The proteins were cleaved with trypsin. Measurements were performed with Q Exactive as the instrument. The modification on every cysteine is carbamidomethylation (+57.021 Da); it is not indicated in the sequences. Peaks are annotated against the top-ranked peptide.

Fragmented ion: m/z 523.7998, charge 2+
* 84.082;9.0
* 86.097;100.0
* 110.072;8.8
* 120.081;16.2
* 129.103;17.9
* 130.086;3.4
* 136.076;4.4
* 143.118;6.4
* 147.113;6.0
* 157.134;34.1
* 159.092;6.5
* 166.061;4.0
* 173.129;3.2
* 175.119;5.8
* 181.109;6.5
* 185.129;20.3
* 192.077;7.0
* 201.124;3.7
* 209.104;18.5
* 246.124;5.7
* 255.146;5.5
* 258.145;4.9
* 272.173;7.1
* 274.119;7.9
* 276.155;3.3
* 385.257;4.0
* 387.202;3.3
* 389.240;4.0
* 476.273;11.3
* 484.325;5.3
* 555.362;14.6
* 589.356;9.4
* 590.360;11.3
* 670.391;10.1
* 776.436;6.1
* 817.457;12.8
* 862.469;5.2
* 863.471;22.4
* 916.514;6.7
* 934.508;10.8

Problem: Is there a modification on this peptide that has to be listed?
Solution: No reportable modification.

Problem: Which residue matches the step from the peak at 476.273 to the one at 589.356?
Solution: For a gap of 113.083, the match is leucine or isoleucine (L/I), with residue mass 113.084.

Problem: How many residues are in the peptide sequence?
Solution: 9 residues long.

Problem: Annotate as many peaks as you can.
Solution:
147.113	y1
276.155	y2
389.240	y3
476.273	y4
589.356	y5
862.469	y7
185.129	b2
129.103	y1-H2O
130.086	y1-NH3
258.145	y2-H2O
157.134	a2
173.129	int(LS-CO)
201.124	int(LS)
246.124	int(SW-CO)
274.119	int(SW)
387.202	int(SWL)
84.082	imm. K-NH3
86.097	imm. L/I
159.092	imm. W

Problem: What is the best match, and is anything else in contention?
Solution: LASWLSLEK
Assignment confidence: very high

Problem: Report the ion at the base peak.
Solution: The signal at m/z 86.097 corresponds to imm. L/I, namely the immonium ion of leucine or isoleucine.